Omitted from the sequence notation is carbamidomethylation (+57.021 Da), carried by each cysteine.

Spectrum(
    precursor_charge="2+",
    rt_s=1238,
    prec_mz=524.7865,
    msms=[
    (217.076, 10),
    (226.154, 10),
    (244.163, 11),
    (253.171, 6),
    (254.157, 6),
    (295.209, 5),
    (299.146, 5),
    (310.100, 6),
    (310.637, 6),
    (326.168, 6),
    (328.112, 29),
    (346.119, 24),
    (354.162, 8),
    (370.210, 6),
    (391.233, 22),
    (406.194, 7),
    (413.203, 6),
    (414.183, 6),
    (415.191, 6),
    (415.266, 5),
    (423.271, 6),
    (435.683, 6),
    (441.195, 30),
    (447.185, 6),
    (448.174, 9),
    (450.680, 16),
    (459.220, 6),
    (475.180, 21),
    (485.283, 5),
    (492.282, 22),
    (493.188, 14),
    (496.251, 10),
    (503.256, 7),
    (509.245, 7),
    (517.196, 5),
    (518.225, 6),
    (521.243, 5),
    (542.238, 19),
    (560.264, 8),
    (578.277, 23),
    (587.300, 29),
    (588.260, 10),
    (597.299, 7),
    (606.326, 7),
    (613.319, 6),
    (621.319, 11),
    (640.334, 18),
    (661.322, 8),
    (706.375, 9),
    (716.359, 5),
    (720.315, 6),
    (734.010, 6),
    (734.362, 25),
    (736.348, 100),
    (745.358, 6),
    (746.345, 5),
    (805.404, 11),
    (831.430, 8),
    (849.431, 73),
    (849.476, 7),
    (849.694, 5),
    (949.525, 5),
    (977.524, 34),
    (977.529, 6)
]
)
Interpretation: AKIDETFPK
ID confidence: 0.99
Mass error: -1.5 ppm
Intensity explained: 38%
Backbone bonds with an ion: 7 of 8
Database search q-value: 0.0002
Measured neutral mass: 1047.558 Da
Explained peaks: 226.154 -> y2-H2O | 244.163 -> y2 | 295.209 -> b3-H2O | 391.233 -> y3 | 492.282 -> y4 | 493.188 -> int. DETF | 621.319 -> y5 | 640.334 -> b6-H2O | 736.348 -> y6 | 805.404 -> b7 | 831.430 -> y7-H2O | 849.431 -> y7 | 977.529 -> y8

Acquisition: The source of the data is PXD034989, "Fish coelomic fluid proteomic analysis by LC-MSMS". The digesting enzyme was trypsin. What were the spectra measured on? timsTOF Pro.